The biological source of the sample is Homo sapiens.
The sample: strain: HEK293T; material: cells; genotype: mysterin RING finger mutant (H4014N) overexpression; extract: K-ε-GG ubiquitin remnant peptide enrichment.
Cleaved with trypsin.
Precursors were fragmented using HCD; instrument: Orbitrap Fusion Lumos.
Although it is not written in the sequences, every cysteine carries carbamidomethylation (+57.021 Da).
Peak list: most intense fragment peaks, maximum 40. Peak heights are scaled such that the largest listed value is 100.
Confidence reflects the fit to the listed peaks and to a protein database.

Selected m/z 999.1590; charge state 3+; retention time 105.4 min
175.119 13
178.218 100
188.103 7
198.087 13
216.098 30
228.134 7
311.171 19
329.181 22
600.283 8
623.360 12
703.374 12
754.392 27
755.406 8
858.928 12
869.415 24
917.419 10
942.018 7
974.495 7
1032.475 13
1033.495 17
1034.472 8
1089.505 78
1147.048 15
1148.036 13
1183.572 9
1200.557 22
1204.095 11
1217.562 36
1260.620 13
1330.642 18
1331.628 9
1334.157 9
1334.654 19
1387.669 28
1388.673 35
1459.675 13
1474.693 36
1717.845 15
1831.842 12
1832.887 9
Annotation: y1 +R 175.119; y5 623.360; y6 +M 754.392; y7 +D 869.415; y8 +Y 1032.475; y9 +G 1089.505; y10 +Q 1217.562; y11 +L 1330.642; y12 +G 1387.669; y13 +S 1474.693; y14^2+ +K[GG] 858.928; y15 +D 1831.842; y19^2+ 1147.048; y21^2+ +NL 1260.620; y22^2+ +F 1334.157; b2 +NT 216.098; b3 +L 329.181; b6 +FNL 703.374; y10-17 1200.557; y10-18^2+ 600.283; b2-18 198.087; b3-18 311.171; b9-18 1033.495; a2 188.103; internal-NL 228.134; y22^2+ M+1 1334.654; y12 M+1 1388.673
Peptide candidates:
#1 NTLFNLSNFLDK[GG]SGLQGYDMSTFIR, probability 99%
Elemental formula: C133H203N35O42S
Calculated monoisotopic mass: 2994.4546 Da
Precursor error: +0.2 ppm
Explained intensity: 72%
Observed mass: 2994.455 Da